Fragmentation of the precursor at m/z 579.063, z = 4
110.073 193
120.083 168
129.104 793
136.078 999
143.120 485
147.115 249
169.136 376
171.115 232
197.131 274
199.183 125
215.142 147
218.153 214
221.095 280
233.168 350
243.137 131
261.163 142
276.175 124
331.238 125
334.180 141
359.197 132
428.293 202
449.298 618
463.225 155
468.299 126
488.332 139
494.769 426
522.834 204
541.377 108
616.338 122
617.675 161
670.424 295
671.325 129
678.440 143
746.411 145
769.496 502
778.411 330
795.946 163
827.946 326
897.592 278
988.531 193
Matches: {"YGIEPVVTISHYEM[Oxidation]PLHLAK": 0.99}
Modified residues: oxidation on M14 | Theoretical neutral mass: 2312.1875 Da | Explained intensity: 43% | Neutral mass: 2312.223 Da
Peak annotations: 147.12 [y1], 218.15 [y2], 331.24 [y3], 468.30 [y4], 678.44 [y6], 778.41 [y13++], 827.95 [y14++], 617.68 [y16+++], 221.10 [b2], 334.18 [b3], 463.23 [b4], 129.10 [y1-H2O], 746.41 [y13-CH4SO++], 795.95 [y14-CH4SO++], 110.07 [imm H], 136.08 [imm Y]

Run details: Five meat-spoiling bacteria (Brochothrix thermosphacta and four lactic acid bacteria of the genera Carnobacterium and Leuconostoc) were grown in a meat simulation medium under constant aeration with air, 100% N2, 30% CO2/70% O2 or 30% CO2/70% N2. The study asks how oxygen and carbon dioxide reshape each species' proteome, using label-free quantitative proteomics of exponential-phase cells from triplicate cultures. Sample details: material: bacterial cells; medium: meat simulation medium; time: exponential growth phase. Digest: trypsin. Instrument and fragmentation method: Q Exactive HF-X, HCD.